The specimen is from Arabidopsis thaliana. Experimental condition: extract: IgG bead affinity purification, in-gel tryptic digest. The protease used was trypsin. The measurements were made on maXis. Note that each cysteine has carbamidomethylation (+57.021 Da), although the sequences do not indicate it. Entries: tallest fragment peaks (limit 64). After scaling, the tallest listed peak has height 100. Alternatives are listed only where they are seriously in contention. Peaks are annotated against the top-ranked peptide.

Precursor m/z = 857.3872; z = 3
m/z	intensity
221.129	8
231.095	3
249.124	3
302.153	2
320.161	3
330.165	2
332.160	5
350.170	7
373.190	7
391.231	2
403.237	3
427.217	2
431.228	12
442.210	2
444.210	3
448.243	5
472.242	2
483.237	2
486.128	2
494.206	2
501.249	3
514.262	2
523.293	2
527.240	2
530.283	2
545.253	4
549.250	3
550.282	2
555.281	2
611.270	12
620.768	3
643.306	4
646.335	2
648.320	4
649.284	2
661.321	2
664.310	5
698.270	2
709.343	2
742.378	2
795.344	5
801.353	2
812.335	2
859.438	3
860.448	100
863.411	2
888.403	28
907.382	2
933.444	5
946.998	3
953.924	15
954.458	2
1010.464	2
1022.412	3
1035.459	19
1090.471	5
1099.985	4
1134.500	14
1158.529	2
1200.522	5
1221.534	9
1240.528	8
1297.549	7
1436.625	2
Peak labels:
812.335 y7
1221.534 y11
611.270 y11++
1436.625 y13 +SQ
888.403 y16++ +PLE
953.924 y17++ +M
1035.459 y18++ +Y
1200.522 y21++ +MAQ
302.153 b3 +GIM
373.190 b4 +A
501.249 b5 +Q
664.310 b6 +Y
795.344 b7 +M
330.165 y3-CH4SO
1090.471 y19-H2O++
483.237 b5-H2O
427.217 PLES internal
494.206 MAQY internal
555.281 PLESQ internal
Candidate peptides: {"GIMAQYMPLESQPPNTSGHHM(+15.99)DI": "fairly confident, 90%"}
PTMs: oxidation on M21 | Elemental formula: C109H168N30O36S3 | Monoisotopic mass: 2569.1400 Da | Precursor mass error: -0.1 ppm | Intensity explained: 33% | Bonds covered: 9 of 22 | Protein: Vacuolar-sorting receptor 1 (VSR1, P93026) | Residues: 601-623 | Organism: Arabidopsis thaliana